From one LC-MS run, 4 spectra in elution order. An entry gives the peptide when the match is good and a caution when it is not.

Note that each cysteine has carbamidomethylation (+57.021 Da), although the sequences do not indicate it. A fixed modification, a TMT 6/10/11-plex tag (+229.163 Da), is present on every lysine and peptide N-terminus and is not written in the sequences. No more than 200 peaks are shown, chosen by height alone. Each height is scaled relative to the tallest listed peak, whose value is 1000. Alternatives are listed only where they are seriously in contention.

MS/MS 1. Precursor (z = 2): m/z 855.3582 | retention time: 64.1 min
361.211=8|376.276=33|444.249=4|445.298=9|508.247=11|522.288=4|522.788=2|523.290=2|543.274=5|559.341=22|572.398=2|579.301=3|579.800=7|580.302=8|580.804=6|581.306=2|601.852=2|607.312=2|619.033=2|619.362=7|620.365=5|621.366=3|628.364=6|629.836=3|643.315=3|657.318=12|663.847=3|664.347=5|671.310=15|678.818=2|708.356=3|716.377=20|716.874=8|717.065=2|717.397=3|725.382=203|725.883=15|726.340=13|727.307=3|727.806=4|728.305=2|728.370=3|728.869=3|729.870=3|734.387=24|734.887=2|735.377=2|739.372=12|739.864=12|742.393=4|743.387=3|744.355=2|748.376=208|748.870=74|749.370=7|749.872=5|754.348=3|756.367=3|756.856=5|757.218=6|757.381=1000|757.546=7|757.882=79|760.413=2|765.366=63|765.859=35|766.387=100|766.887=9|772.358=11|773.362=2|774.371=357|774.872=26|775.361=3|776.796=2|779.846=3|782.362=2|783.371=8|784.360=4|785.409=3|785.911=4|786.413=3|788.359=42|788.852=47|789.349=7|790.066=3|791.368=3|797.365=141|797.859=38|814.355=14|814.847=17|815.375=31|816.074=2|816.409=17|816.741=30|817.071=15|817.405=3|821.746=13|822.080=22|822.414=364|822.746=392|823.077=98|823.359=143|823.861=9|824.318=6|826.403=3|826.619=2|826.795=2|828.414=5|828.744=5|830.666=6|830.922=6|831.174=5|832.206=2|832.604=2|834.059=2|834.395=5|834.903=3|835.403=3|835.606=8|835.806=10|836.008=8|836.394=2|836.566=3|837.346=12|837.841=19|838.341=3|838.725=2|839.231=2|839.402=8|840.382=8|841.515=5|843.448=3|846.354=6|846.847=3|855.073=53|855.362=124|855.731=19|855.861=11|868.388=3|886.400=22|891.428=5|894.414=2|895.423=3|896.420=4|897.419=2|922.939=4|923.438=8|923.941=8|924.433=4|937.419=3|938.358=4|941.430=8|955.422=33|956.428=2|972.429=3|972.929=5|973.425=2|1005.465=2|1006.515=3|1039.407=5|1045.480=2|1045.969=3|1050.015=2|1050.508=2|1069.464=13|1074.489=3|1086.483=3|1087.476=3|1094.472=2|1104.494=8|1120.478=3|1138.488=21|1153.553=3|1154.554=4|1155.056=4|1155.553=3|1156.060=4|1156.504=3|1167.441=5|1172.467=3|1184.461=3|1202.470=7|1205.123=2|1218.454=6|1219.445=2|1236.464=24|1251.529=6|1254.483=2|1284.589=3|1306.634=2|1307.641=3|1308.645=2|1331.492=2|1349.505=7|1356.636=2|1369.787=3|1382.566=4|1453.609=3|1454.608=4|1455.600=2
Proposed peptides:
- M(ox)MYTNS(ph)NS(ph)K (tentative)
- MM(ox)YTNS(ph)NS(ph)K (tentative)
Localization is not certain.
Species: Plasmodium falciparum
Fragment assignments, taking the likeliest candidate: 376.276 y(1); 444.249 b(2)-CH4SO; 445.298 y(2)-H3PO4; 508.247 b(2); 543.274 y(2); 559.341 y(3)-H3PO4; 607.312 b(3)-CH4SO; 643.315 a(3); 657.318 y(3); 671.310 b(3); 708.356 b(4)-CH4SO; 726.340 y(4)-H3PO4; 754.348 b(4)-H2O; 772.358 b(4); 773.362 b(4) isotope; 823.359 prec-CH4SO 2+; 823.861 prec-CH4SO 2+ isotope; 824.318 y(4); 840.382 y(5)-H3PO4; 846.354 prec-H2O 2+; 855.362 prec 2+; 855.861 prec 2+ isotope; 868.388 b(5)-H2O; 886.400 b(5); 938.358 y(5); 941.430 y(6)-H3PO4; 955.422 b(6)-H3PO4; 956.428 b(6)-H3PO4 isotope; 1039.407 y(6); 1069.464 b(7)-H3PO4; 1104.494 y(7)-H3PO4; 1167.441 b(7); 1184.461 y(7)-H2O; 1202.470 y(7); 1236.464 b(8)-H3PO4

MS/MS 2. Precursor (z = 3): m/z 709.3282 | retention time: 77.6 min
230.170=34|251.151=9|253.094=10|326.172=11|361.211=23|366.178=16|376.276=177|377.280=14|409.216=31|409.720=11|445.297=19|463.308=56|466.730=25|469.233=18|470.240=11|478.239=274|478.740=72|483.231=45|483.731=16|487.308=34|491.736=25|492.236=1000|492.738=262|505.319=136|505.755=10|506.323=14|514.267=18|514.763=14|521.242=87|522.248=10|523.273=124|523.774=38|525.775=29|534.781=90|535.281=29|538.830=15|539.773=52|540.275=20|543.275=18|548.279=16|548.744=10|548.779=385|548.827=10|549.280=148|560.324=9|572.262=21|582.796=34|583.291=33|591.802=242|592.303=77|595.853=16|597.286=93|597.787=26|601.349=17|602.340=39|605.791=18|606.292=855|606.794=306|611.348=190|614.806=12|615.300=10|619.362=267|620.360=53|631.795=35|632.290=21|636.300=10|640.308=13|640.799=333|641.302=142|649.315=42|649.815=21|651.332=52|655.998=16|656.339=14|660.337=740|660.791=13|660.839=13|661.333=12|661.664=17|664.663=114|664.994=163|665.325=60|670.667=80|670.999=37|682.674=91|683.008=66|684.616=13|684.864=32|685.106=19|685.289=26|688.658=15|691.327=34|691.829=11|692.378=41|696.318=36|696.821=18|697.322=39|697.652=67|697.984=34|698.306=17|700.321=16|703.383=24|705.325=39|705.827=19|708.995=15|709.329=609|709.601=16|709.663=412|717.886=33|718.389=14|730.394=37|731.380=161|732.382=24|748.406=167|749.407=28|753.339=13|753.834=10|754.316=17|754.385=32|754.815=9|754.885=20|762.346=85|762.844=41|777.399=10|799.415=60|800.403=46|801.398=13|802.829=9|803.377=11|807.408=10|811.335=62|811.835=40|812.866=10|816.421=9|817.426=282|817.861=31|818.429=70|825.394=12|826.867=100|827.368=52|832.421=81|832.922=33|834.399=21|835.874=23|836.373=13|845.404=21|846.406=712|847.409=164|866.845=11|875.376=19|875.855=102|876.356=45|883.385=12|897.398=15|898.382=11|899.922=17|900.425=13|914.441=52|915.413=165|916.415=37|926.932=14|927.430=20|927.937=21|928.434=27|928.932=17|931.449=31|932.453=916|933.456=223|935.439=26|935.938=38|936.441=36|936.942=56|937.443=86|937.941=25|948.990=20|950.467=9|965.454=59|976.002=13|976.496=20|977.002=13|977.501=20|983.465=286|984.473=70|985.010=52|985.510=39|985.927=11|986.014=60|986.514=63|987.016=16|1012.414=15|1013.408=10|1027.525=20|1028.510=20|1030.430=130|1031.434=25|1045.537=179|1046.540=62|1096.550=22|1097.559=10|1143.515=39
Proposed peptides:
- MCPLDHIDS(ph)ENEK (firm)
Calculated monoisotopic mass: 2124.9627 Da; Error: +0.0 ppm; Species: Plasmodium falciparum
Fragment assignments: 230.170 whole tag; 251.151 HI internal; 253.094 DH internal; 326.172 PLD internal; 361.211 b(1); 366.178 LDH internal; 376.276 y(1); 377.280 y(1) isotope; 409.216 y(5)-H3PO4 2+; 409.720 y(5)-H3PO4 2+ isotope; 466.730 y(6)-H3PO4 2+; 483.231 b(6)-H2O 2+; 483.731 b(6)-H2O 2+ isotope; 487.308 y(2)-H2O; 492.236 b(6) 2+; 492.738 b(6) 2+ isotope; 505.319 y(2); 506.323 y(2) isotope; 521.242 b(2); 522.248 b(2) isotope; 523.273 y(7)-H3PO4 2+; 523.774 y(7)-H3PO4 2+ isotope; 539.773 b(7)-H2O 2+; 540.275 b(7)-H2O 2+ isotope; 548.779 b(7) 2+; 549.280 b(7) 2+ isotope; 572.262 y(7) 2+; 591.802 y(8)-H3PO4 2+; 592.303 y(8)-H3PO4 2+ isotope; 597.286 b(8)-H2O 2+; 597.787 b(8)-H2O 2+ isotope; 601.349 y(3)-H2O; 602.340 y(3)-NH3; 606.292 b(8) 2+; 606.794 b(8) 2+ isotope; 619.362 y(3); 620.360 y(3) isotope; 649.315 y(9)-H3PO4 2+; 649.815 y(9)-H3PO4 2+ isotope; 698.306 y(9) 2+; 703.383 a(4); 705.325 b(10)-H3PO4 2+; 705.827 b(10)-H3PO4 2+ isotope; 709.329 prec 3+; 709.663 prec 3+ isotope; 730.394 y(4)-H2O; 731.380 b(4); 732.382 b(4) isotope; 748.406 y(4); 749.407 y(4) isotope; 754.316 b(10) 2+; 754.385 y(11)-H3PO4 2+; 754.815 b(10) 2+ isotope; 754.885 y(11)-H3PO4 2+ isotope; 762.346 b(11)-H3PO4 2+; 762.844 b(11)-H3PO4 2+ isotope; 803.377 y(11) 2+; 811.335 b(11) 2+; 811.835 b(11) 2+ isotope; 817.426 y(5)-H3PO4; 818.429 y(5)-H3PO4 isotope; 826.867 b(12)-H3PO4 2+; 827.368 b(12)-H3PO4 2+ isotope; 834.399 y(12)-H3PO4 2+; 846.406 b(5); 847.409 b(5) isotope; 866.845 b(12)-H2O 2+; 875.855 b(12) 2+; 876.356 b(12) 2+ isotope; 883.385 y(12) 2+; 897.398 y(5)-H2O; 898.382 y(5)-NH3; 932.453 y(6)-H3PO4; 933.456 y(6)-H3PO4 isotope; 965.454 b(6)-H2O; 983.465 b(6); 984.473 b(6) isotope; 1012.414 y(6)-H2O; 1030.430 y(6); 1031.434 y(6) isotope; 1045.537 y(7)-H3PO4; 1046.540 y(7)-H3PO4 isotope; 1096.550 b(7); 1097.559 b(7) isotope; 1143.515 y(7)

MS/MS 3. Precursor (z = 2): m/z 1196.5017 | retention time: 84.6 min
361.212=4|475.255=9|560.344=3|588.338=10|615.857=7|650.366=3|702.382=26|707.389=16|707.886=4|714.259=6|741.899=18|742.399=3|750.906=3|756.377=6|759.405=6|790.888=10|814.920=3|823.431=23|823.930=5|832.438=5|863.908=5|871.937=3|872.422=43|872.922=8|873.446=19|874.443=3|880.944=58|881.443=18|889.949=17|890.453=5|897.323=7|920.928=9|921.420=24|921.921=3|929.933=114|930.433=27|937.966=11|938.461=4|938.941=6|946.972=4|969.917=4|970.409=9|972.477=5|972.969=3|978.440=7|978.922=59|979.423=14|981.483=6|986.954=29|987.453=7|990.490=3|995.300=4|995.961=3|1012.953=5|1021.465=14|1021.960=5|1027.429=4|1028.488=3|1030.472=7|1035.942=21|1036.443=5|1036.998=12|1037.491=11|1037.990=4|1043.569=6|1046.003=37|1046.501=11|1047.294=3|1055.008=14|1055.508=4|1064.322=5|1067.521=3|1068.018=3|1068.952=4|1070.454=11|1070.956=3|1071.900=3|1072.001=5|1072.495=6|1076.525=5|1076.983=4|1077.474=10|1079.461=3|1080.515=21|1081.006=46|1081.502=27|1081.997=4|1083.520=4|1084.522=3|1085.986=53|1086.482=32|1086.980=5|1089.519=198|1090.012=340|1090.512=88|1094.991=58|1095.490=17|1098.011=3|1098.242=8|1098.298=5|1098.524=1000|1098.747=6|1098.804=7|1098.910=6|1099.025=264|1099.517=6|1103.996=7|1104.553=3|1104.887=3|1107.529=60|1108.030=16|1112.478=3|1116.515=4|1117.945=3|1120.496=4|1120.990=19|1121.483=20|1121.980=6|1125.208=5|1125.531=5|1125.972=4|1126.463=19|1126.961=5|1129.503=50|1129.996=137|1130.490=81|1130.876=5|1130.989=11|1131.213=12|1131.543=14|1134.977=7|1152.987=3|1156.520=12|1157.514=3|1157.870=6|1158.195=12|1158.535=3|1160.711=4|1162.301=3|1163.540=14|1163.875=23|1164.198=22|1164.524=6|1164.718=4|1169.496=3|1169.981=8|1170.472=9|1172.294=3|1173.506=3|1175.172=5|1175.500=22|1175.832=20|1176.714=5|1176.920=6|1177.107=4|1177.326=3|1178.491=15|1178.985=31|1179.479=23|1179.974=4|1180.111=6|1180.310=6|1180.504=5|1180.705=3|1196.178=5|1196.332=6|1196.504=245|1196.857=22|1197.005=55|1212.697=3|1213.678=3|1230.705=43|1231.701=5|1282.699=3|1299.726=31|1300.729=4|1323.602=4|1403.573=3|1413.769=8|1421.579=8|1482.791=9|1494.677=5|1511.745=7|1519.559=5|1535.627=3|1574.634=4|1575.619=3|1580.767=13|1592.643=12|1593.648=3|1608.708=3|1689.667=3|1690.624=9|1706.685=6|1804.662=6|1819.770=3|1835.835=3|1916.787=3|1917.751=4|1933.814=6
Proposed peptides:
- MNLNGNKS(ph)NS(ph)YDNSES (firm)
Calculated monoisotopic mass: 2390.9857 Da; Error: +1.3 ppm; Species: Plasmodium falciparum
Fragment assignments: 361.212 b(1); 475.255 b(2); 560.344 a(3); 588.338 b(3); 650.366 b(8)-H3PO4 2+; 702.382 b(4); 707.389 b(9)-H3PO4 2+; 707.886 b(9)-H3PO4 2+ isotope; 714.259 y(6); 756.377 b(9) 2+; 759.405 b(5); 790.888 b(10)-H3PO4 2+; 872.422 b(11)-H3PO4 2+; 872.922 b(11)-H3PO4 2+ isotope; 873.446 b(6); 874.443 b(6) isotope; 897.323 y(8)-H3PO4; 929.933 b(12)-H3PO4 2+; 930.433 b(12)-H3PO4 2+ isotope; 969.917 b(12)-H2O 2+; 970.409 b(12)-NH3 2+; 978.922 b(12) 2+; 979.423 b(12) 2+ isotope; 986.954 b(13)-H3PO4 2+; 987.453 b(13)-H3PO4 2+ isotope; 995.300 y(8); 1027.429 b(13)-NH3 2+; 1030.472 b(14)-H3PO4 2+; 1035.942 b(13) 2+; 1036.443 b(13) 2+ isotope; 1064.322 y(9)-H3PO4; 1070.454 b(14)-H2O 2+; 1070.956 b(14)-H2O 2+ isotope; 1079.461 b(14) 2+; 1094.991 b(15)-H3PO4 2+; 1095.490 b(15)-H3PO4 2+ isotope; 1134.977 b(15)-H2O 2+; 1162.301 y(9); 1196.504 prec 2+; 1197.005 prec 2+ isotope; 1212.697 b(7)-H2O; 1213.678 b(7)-NH3; 1230.705 b(7); 1231.701 b(7) isotope; 1299.726 b(8)-H3PO4; 1300.729 b(8)-H3PO4 isotope; 1413.769 b(9)-H3PO4; 1421.579 y(10)-H3PO4; 1511.745 b(9); 1519.559 y(10); 1535.627 y(11)-H3PO4; 1580.767 b(10)-H3PO4; 1592.643 y(12)-H3PO4; 1593.648 y(12)-H3PO4 isotope; 1690.624 y(12); 1706.685 y(13)-H3PO4; 1804.662 y(13); 1819.770 y(14)-H3PO4; 1917.751 y(14); 1933.814 y(15)-H3PO4

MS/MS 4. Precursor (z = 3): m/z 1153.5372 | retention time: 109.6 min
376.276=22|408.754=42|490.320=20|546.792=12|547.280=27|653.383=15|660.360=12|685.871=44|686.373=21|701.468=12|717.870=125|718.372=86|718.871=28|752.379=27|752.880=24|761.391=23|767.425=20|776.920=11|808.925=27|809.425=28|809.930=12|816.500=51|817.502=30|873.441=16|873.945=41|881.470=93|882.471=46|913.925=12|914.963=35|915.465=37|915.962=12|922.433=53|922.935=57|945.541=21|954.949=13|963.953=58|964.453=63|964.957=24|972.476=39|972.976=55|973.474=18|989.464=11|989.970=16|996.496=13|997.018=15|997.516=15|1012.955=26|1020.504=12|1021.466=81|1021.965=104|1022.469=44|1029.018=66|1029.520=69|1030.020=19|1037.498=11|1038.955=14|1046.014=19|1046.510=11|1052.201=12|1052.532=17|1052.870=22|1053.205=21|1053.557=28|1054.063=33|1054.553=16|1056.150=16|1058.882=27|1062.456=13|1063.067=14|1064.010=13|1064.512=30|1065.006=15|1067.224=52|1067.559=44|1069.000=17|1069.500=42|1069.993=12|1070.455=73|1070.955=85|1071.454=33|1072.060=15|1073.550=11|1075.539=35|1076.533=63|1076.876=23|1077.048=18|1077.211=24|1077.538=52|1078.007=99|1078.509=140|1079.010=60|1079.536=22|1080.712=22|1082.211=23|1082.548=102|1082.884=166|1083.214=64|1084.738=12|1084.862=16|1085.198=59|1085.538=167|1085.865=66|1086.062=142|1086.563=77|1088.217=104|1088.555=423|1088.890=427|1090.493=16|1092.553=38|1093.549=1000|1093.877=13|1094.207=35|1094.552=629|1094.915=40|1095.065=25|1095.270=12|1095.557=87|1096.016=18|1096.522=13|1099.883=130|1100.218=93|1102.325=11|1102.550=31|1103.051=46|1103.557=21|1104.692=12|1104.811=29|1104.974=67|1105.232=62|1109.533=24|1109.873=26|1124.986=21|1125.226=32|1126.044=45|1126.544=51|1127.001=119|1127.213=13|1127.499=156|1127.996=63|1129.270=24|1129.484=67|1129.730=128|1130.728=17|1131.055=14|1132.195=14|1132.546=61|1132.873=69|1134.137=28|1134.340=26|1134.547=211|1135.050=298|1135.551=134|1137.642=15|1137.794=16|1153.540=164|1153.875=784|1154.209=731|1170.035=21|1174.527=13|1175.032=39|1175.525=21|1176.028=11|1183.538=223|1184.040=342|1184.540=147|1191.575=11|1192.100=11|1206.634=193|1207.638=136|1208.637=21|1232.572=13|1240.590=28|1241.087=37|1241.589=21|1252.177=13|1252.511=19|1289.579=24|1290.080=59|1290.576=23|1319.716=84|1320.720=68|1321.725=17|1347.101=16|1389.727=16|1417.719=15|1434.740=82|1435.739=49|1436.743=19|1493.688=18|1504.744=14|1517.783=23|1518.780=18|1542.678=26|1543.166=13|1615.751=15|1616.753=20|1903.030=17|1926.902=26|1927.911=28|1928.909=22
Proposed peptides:
- NKDEM(ox)LNDS(ph)LET(ph)DIIPDNNYNK (firm)
Calculated monoisotopic mass: 3457.5970 Da; Error: -2.1 ppm; Species: Plasmodium falciparum
Fragment assignments: 376.276 y(1); 408.754 b(3) 2+; 490.320 y(2); 546.792 b(5) 2+; 547.280 y(7) 2+; 653.383 y(3); 660.360 b(7) 2+; 701.468 b(2); 717.870 b(8) 2+; 718.372 b(8) 2+ isotope; 718.871 b(8) 2+ 2nd isotope; 752.379 b(9)-H3PO4 2+; 752.880 b(9)-H3PO4 2+ isotope; 767.425 y(4); 808.925 b(10)-H3PO4 2+; 809.425 b(10)-H3PO4 2+ isotope; 809.930 b(10)-H3PO4 2+ 2nd isotope; 816.500 b(3); 817.502 b(3) isotope; 873.441 b(11)-H3PO4 2+; 881.470 y(5); 882.471 y(5) isotope; 913.925 b(11)-NH3 2+; 922.433 b(11) 2+; 922.935 b(11) 2+ isotope; 945.541 b(4); 963.953 b(12)-H3PO4 2+; 964.453 b(12)-H3PO4 2+ isotope; 964.957 b(12)-H3PO4 2+ 2nd isotope; 996.496 y(6); 1021.466 b(13)-H3PO4 2+; 1021.965 b(13)-H3PO4 2+ isotope; 1022.469 b(13)-H3PO4 2+ 2nd isotope; 1070.455 b(13) 2+; 1070.955 b(13) 2+ isotope; 1071.454 b(13) 2+ 2nd isotope; 1078.007 b(14)-H3PO4 2+; 1078.509 b(14)-H3PO4 2+ isotope; 1079.010 b(14)-H3PO4 2+ 2nd isotope; 1093.549 y(7); 1094.552 y(7) isotope; 1127.001 b(14) 2+; 1127.499 b(14) 2+ isotope; 1127.996 b(14) 2+ 2nd isotope; 1134.547 b(15)-H3PO4 2+; 1135.050 b(15)-H3PO4 2+ isotope; 1135.551 b(15)-H3PO4 2+ 2nd isotope; 1153.540 prec 3+; 1174.527 b(15)-H2O 2+; 1175.032 b(15)-NH3 2+; 1175.525 b(15)-NH3 2+ isotope; 1176.028 b(15)-NH3 2+ 2nd isotope; 1183.538 b(15) 2+; 1184.040 b(15) 2+ isotope; 1184.540 b(15) 2+ 2nd isotope; 1206.634 y(8); 1207.638 y(8) isotope; 1208.637 y(8) 2nd isotope; 1240.590 b(17)-H3PO4 2+; 1241.087 b(17)-H3PO4 2+ isotope; 1241.589 b(17)-H3PO4 2+ 2nd isotope; 1289.579 b(17) 2+; 1290.080 b(17) 2+ isotope; 1290.576 b(17) 2+ 2nd isotope; 1319.716 b(7); 1320.720 b(7) isotope; 1321.725 b(7) 2nd isotope; 1434.740 b(8); 1435.739 b(8) isotope; 1436.743 b(8) 2nd isotope; 1517.783 y(11)-H3PO4; 1518.780 y(11)-H3PO4 isotope; 1615.751 y(11); 1616.753 y(11) isotope; 1926.902 b(12)-H3PO4; 1927.911 b(12)-H3PO4 isotope; 1928.909 b(12)-H3PO4 2nd isotope

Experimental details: The sample derives from Plasmodium falciparum 3D7. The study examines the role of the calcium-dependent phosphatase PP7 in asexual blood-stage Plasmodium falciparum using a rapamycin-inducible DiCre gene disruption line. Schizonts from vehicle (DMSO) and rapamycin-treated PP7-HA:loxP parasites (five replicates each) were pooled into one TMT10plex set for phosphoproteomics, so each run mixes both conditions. Proteins were subjected to digestion with trypsin. The mass spectrometer used was Orbitrap Eclipse, with CID as the fragmentation method.